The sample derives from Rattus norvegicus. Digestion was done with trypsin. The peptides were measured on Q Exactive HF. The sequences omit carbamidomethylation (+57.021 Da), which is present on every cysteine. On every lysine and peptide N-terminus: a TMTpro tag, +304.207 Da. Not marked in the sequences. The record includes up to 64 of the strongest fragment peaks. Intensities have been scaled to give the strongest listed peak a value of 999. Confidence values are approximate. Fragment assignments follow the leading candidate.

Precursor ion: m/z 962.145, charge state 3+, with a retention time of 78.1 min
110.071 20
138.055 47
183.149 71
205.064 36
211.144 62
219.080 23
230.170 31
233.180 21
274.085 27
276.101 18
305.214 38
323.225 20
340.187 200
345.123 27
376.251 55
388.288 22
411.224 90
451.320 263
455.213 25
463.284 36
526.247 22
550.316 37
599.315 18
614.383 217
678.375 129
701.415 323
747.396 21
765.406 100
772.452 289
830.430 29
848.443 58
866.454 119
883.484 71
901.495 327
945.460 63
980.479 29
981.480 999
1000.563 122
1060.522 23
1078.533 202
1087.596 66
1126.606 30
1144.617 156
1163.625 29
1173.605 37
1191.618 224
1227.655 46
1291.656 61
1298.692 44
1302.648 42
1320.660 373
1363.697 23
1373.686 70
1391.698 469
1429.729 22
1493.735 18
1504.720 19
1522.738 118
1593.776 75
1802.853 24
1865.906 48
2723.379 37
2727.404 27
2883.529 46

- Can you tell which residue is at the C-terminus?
  K, lysine.

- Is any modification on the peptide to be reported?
  Yes, list oxidation on M14.

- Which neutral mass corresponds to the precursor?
  2883.413 Da, the result of (m/z minus 1.00728) times 3.

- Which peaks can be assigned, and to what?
  y1 451.32 | y2 614.38 | y3 701.42 | y4 772.45 | y5 901.50 | y6 1000.56 | y7 1087.60 | y8 1144.62 | y9 1291.66 | y11 1493.74 | y17++ 1060.52 | b1 376.25 | b2 463.28 | b3 550.32 | b4 678.38 | b5 765.41 | b6 866.45 | b7 981.48 | b8 1078.53 | b9 1191.62 | b10 1320.66 | b11 1391.70 | b12 1522.74 | b13 1593.78 | y5-H2O 883.48 | y8-H2O 1126.61 | y9-CH4SO 1227.66 | y10-CH4SO 1298.69 | y11-CH4SO 1429.73 | b5-H2O 747.40 | b6-H2O 848.44 | b9-H2O 1173.61 | b10-H2O 1302.65 | b11-H2O 1373.69 | b12-H2O 1504.72 | a9 1163.63 | a11 1363.70 | internal-PL-CO 183.15 | internal-M(ox)G 205.06 | internal-PL 211.14 | internal-AM(ox) 219.08 | internal-AM(ox)G 276.10 | internal-PLE 340.19 | internal-PLEA 411.22 | internal-DPLE 455.21 | cleaved tag 305.21

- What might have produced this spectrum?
  ASSQSTDPLEAMAM(ox)GSVEASYK, probability 0.99

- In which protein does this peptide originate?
  Pyruvate kinase PKM (Pkm, P11980), residues 401 to 422 (shared; other genes: 1).

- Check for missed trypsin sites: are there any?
  Missed sites: 0.